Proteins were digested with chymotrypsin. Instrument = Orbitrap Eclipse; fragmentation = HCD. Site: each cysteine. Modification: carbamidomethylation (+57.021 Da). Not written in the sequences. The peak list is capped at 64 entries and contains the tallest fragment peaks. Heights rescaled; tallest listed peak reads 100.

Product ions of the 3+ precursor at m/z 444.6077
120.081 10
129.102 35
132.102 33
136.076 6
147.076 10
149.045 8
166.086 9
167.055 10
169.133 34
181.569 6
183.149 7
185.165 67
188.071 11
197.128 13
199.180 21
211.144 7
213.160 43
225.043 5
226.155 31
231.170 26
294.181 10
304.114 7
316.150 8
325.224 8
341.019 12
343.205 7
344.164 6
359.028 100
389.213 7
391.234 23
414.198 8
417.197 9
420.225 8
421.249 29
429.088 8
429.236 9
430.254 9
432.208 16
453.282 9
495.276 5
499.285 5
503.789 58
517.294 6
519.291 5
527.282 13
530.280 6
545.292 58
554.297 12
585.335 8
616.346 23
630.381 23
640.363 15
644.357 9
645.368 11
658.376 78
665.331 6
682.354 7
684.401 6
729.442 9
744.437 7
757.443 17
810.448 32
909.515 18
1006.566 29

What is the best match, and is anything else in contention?
VLIPVKQYPKF, near certain

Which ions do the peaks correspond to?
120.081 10 F immonium
129.102 35 none
132.102 33 none
136.076 6 Y immonium
147.076 10 none
149.045 8 none
166.086 9 y1
167.055 10 none
169.133 34 none
181.569 6 none
183.149 7 none
185.165 67 a2
188.071 11 none
197.128 13 none
199.180 21 none
211.144 7 none
213.160 43 b2
225.043 5 none
226.155 31 none
231.170 26 none
294.181 10 y2
304.114 7 none
316.150 8 none
325.224 8 int. PVK
341.019 12 none
343.205 7 none
344.164 6 none
359.028 100 none
389.213 7 none
391.234 23 y3
414.198 8 none
417.197 9 none
420.225 8 int. KQY
421.249 29 none
429.088 8 none
429.236 9 none
430.254 9 none
432.208 16 none
453.282 9 int. PVKQ
495.276 5 y8-NH3²⁺
499.285 5 none
503.789 58 y8²⁺
517.294 6 none
519.291 5 int. VKQY
527.282 13 none
530.280 6 none
545.292 58 none
554.297 12 y4
585.335 8 none
616.346 23 int. PVKQY
630.381 23 none
640.363 15 none
644.357 9 none
645.368 11 none
658.376 78 none
665.331 6 y5-NH3
682.354 7 y5
684.401 6 none
729.442 9 none
744.437 7 none
757.443 17 none
810.448 32 y6
909.515 18 y7
1006.566 29 y8

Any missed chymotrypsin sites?
After L2; 1 in total.

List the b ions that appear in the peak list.
b2.